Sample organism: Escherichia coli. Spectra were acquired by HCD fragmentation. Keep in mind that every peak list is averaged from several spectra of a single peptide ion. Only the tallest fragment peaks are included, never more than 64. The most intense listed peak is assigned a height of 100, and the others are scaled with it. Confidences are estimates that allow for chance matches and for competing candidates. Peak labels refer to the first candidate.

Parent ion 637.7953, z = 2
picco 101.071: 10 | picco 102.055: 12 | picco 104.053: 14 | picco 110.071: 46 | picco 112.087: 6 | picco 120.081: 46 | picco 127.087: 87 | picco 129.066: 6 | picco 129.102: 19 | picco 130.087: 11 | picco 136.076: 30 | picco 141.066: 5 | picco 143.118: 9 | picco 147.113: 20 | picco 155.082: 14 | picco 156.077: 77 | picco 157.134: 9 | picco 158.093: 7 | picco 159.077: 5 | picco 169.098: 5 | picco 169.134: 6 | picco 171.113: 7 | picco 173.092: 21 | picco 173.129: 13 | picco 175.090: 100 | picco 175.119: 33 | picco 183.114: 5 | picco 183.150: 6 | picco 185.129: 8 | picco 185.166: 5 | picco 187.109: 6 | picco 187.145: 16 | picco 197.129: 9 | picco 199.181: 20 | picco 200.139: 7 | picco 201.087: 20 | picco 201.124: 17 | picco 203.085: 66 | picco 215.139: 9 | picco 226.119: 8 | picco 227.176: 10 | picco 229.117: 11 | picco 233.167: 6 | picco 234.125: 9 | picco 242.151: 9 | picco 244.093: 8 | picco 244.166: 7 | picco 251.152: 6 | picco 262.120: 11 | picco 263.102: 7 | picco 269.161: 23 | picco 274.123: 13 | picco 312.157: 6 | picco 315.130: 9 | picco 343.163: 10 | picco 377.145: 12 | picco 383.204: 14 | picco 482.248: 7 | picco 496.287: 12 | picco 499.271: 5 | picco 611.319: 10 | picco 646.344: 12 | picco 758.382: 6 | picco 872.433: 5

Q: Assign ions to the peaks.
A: {"y(1) +H": 156.077, "y(2) +L": 269.161, "y(3) +N": 383.204, "y(4) +L": 496.287, "y(5) +D": 611.319, "y(6) +F": 758.382, "y(7) +N": 872.433, "b(2) +AM": 203.085, "b(3) +A": 274.123, "y(2)-H2O": 251.152, "a(2)": 175.090, "internal-AE-CO": 173.092, "internal-AE": 201.087, "internal-DL-CO": 201.124, "internal-DL": 229.117, "internal-NF-CO": 234.125, "internal-EN": 244.093, "internal-NF": 262.120, "internal-FD": 263.102, "internal-AEN": 315.130, "internal-DLN": 343.163, "internal-NFD": 377.145, "immonium E": 102.055, "immonium M": 104.053, "immonium H": 110.071, "immonium F": 120.081}

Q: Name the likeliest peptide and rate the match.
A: AMAENFDLNLH (confidence 0.99)

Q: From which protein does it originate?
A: PTS system galactitol-specific EIIC component (gatC, P69831), residues 67 to 77.

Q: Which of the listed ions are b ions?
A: b2 and b3.

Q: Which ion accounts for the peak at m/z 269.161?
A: The peak at m/z 269.161 is the ion y(2), which here means the last 2 residues (LH), charge 1+.